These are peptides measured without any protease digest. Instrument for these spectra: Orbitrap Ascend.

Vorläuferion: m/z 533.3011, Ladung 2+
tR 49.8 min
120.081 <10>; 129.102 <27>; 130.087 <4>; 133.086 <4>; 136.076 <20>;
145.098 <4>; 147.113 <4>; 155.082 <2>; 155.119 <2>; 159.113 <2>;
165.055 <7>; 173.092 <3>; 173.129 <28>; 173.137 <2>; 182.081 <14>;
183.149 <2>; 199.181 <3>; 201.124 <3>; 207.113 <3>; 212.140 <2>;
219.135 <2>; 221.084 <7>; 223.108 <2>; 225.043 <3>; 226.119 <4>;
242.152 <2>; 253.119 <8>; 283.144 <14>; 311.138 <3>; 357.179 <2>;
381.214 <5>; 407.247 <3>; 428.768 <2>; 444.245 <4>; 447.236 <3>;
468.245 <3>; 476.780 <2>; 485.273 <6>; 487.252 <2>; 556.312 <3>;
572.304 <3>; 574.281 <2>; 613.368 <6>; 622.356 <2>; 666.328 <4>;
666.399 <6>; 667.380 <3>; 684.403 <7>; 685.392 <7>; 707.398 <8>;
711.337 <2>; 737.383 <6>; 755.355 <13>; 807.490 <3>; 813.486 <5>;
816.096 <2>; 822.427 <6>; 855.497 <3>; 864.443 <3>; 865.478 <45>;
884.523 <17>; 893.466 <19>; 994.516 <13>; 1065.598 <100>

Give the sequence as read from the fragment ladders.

The neutral mass is 1064.588 Da for the 2+ precursor at m/z 533.3011.

The y series is read from the C-terminus and starts from water plus a proton (19.018):
y1 182.081: +163.063 = Y
y2 253.119: +71.038 = A
y3 381.214: +128.095 = K
y5 622.356: +241.142 = tentatively L/I + Q, order unknown
y6 737.383: +115.027 = D
y7 865.478: +128.095 = K
What remains between the final y ion and the whole peptide (MH+)? 200.12 = tentatively L/I + S, or T + V, order unknown

Here is the b series, read from the N-terminus and starting from a proton (1.007):
b2 201.124: +200.117 = tentatively L/I + S, or T + V, order unknown
b4 444.245: +243.121 = tentatively D + K, or R + S, order unknown
b5 572.304: +128.059 = Q
b6 685.392: +113.088 = L/I
b7 813.486: +128.094 = K
b8 884.523: +71.037 = A
From the last b ion to the whole peptide (MH+, less water): 163.06 = Y

These steps get as far as [200.117]KDQLKAY, leaving the gaps open. I and L are not distinguished.

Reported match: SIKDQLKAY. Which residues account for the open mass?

200.117 Da is SI, whose residues add up to 200.116.
The whole peptide comes to 1064.587 Da, against 1064.588 measured.

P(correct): 0.99
Fragment assignments:
m/z 1065.598: prec
m/z 865.478: y7
m/z 173.129: a2
m/z 136.076: imm. Y
m/z 884.523: b8
m/z 182.081: y1
m/z 253.119: y2
m/z 685.392: b6
m/z 485.273: internal IKDQ
m/z 737.383: y6
m/z 381.214: y3
m/z 813.486: b7
m/z 444.245: b4
m/z 201.124: b2
m/z 407.247: b7^2
m/z 667.380: b6-18
m/z 572.304: b5
m/z 357.179: internal DQL
m/z 622.356: y5